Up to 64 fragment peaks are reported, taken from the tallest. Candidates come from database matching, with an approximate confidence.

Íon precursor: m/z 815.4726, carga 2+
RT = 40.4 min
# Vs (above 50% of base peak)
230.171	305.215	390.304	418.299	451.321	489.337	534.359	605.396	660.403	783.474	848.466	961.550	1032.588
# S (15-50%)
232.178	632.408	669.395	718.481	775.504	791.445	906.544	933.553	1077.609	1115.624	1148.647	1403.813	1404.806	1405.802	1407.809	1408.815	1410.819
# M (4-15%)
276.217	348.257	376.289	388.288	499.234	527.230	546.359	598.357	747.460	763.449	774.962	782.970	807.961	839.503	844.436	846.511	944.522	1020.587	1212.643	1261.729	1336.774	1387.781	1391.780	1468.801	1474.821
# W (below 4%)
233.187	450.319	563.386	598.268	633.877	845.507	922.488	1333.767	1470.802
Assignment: (+304.21)-IAGNMGLAM(+15.99)K(+304.21)
Assignment confidence: 99%
Modified residues: a TMTpro tag on the N-terminus, oxidation on M9 and a TMTpro tag on K10 | Theoretical neutral mass: 1628.9239 Da | Share of listed intensity explained: 73% | Bonds covered: 9 of 9 | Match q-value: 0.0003 | From protein: Sterol carrier protein 2 (Scp2, P32020) | Residues: 525-534 | Neutral mass: 1628.931 Da | Order taken from the database: none
Peak identities: 305.215 intact tag, 390.304 a1, 418.299 b1, 451.321 y1, 489.337 b2, 534.359 y2-CH4SO, 546.359 b3, 598.357 y2, 605.396 y3-CH4SO, 632.408 a4, 660.403 b4, 669.395 y3, 718.481 y4-CH4SO, 763.449 a5, 775.504 y5-CH4SO, 783.474 p-CH4SO^2, 791.445 b5, 839.503 y5, 848.466 b6, 906.544 y6-CH4SO, 933.553 a7, 944.522 b7-NH3, 961.550 b7, 1020.587 y7-CH4SO, 1032.588 b8, 1077.609 y8-CH4SO, 1115.624 b9-CH4SO, 1148.647 y9-CH4SO, 1212.643 y9

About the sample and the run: The sample analysed here came from Mus musculus. Sample details: run type: fraction series; material: white adipose tissue; fraction: basic pH reverse phase fraction 40. Proteolysis: trypsin. Measured on Q Exactive HF (HCD).